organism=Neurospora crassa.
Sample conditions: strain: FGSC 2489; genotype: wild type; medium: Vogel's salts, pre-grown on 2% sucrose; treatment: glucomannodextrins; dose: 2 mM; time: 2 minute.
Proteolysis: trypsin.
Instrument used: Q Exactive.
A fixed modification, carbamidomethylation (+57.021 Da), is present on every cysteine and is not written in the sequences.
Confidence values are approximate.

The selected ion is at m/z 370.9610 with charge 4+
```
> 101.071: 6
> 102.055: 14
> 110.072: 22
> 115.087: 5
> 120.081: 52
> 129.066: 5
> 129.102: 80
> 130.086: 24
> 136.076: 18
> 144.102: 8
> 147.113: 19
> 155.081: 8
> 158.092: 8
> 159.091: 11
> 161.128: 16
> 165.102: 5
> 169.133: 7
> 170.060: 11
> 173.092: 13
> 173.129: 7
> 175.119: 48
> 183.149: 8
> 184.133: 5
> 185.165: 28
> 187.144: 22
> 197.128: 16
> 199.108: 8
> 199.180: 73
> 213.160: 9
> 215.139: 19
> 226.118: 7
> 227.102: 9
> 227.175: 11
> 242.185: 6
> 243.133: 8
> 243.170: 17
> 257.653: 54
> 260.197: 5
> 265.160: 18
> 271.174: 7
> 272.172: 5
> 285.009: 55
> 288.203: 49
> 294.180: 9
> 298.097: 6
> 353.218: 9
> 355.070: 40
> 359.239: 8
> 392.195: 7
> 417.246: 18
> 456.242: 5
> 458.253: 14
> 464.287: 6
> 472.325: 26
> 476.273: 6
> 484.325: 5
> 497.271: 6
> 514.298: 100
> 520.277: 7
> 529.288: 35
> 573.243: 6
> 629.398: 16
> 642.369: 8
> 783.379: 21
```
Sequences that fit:
* TLEIIKPLCHEK (prob. 0.90)
Formula: C66H113N17O19S
Calculated monoisotopic mass: 1479.8119 Da
Explained intensity: 22%
Protein's organism: Neurospora crassa
Order not shown by the fragments: T1-L2, E3-I5, P7-L8, C9-E11
Ion assignments: immonium E (102.055), immonium H (110.072), y1-H2O (129.102), y1-NH3 (130.086), y1 (147.113), a2 (187.144), b2-H2O (197.128), b2 (215.139), y6 2+ (392.195), y7 2+ (456.242), y4 (573.243), y6 (783.379)